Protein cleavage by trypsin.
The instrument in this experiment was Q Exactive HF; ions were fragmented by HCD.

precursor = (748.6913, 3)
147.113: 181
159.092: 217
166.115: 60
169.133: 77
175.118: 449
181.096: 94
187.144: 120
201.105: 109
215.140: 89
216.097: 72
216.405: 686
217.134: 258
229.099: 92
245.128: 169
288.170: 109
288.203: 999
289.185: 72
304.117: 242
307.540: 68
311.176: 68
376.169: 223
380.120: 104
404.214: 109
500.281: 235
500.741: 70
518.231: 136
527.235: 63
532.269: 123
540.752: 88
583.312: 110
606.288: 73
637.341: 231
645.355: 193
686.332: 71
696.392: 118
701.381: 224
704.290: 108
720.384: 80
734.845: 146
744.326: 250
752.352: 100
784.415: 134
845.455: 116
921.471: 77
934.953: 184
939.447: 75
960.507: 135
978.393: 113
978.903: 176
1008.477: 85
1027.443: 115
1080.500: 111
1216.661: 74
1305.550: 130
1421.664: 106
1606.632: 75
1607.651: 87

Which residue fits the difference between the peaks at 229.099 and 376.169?
The residue mass of phenylalanine (F) is 147.068, which matches the gap of 147.070.

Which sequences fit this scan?
MPFPVNHGTSSEDSLLQDAAK (prob. 99%)

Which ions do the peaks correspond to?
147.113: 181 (y_1)
159.092: 217 (?)
166.115: 60 (?)
169.133: 77 (?)
175.118: 449 (?)
181.096: 94 (?)
187.144: 120 (?)
201.105: 109 (a_2)
215.140: 89 (?)
216.097: 72 (?)
216.405: 686 (?)
217.134: 258 (?)
229.099: 92 (b_2)
245.128: 169 (?)
288.170: 109 (?)
288.203: 999 (?)
289.185: 72 (y_3)
304.117: 242 (?)
307.540: 68 (?)
311.176: 68 (?)
376.169: 223 (b_3)
380.120: 104 (?)
404.214: 109 (y_4)
500.281: 235 (?)
500.741: 70 (?)
518.231: 136 (?)
527.235: 63 (?)
532.269: 123 (y_5)
540.752: 88 (?)
583.312: 110 (?)
606.288: 73 (?)
637.341: 231 (?)
645.355: 193 (y_6)
686.332: 71 (b_6)
696.392: 118 (?)
701.381: 224 (?)
704.290: 108 (?)
720.384: 80 (?)
734.845: 146 (?)
744.326: 250 (?)
752.352: 100 (?)
784.415: 134 (?)
845.455: 116 (?)
921.471: 77 (?)
934.953: 184 (y_18^2)
939.447: 75 (?)
960.507: 135 (y_9)
978.393: 113 (?)
978.903: 176 (?)
1008.477: 85 (y_19^2)
1027.443: 115 (?)
1080.500: 111 (?)
1216.661: 74 (?)
1305.550: 130 (?)
1421.664: 106 (y_14)
1606.632: 75 (?)
1607.651: 87 (?)

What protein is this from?
Ubiquitin carboxyl-terminal hydrolase isozyme L1 (UCHL1, P23356), residues 208 to 228.

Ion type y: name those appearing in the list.
y1, y3, y4, y5, y6, y9, y14, y18 and y19.

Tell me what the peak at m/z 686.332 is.
Ion: b_6. m/z: 686.332. Corresponds to the first 6 residues (MPFPVN), charge 1+.